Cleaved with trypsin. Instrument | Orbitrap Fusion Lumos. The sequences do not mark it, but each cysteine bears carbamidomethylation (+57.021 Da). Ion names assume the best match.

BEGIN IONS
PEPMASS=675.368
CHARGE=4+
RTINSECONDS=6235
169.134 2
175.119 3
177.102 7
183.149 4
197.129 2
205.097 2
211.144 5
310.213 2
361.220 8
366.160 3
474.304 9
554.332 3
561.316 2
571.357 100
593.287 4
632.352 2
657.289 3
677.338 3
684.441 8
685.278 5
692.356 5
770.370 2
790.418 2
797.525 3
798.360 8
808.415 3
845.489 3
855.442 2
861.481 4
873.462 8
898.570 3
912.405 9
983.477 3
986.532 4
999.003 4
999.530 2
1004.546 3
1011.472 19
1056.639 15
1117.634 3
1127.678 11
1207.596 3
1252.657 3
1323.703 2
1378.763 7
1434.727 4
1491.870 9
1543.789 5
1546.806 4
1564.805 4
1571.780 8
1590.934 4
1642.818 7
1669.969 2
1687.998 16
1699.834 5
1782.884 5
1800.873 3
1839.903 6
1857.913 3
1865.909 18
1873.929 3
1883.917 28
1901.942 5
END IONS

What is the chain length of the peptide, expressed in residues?
Residues: 26.

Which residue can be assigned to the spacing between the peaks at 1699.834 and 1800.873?
A residue mass of 101.048, that of threonine (T), matches the observed gap of 101.039.

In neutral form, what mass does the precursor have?
2697.443 Da, the result of (m/z minus 1.00728) times 4.

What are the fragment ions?
175.119 [y1]; 361.220 [y3]; 474.304 [y4]; 571.357 [y5]; 684.441 [y6]; 797.525 [y7]; 898.570 [y8]; 1056.639 [y10]; 1127.678 [y11]; 1491.870 [y15]; 1590.934 [y16]; 1687.998 [y17]; 205.097 [b2]; 685.278 [b6]; 798.360 [b7]; 912.405 [b8]; 1011.472 [b9]; 1207.596 [b11]; 1434.727 [b14]; 1571.780 [b15]; 1642.818 [b16]; 1699.834 [b17]; 1800.873 [b18]; 1901.942 [b19]; 554.332 [y5-NH3]; 1669.969 [y17-H2O]; 1782.884 [b18-H2O]; 1883.917 [b19-H2O]; 999.003 [b20-H2O(2+)]; 177.102 [a2]; 770.370 [a7]; 983.477 [a9]; 1543.789 [a15]; 1873.929 [a19]; 169.134 [VP-CO internal]; 183.149 [IP-CO internal]; 197.129 [VP internal]; 211.144 [IP internal]; 310.213 [PVI internal]; 366.160 [PMH internal]; 561.316 [PVIGGH internal]; 593.287 [PMHIN internal]; 692.356 [PMHINV internal]

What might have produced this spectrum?
1. GFDPMHINVPVIGGHAGTTIIPLVSR (prob. 99%)

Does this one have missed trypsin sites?
No.

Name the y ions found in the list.
y1, y3, y4, y5, y6, y7, y8, y10, y11, y15, y16 and y17.

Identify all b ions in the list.
b2, b6, b7, b8, b9, b11, b14, b15, b16, b17, b18 and b19.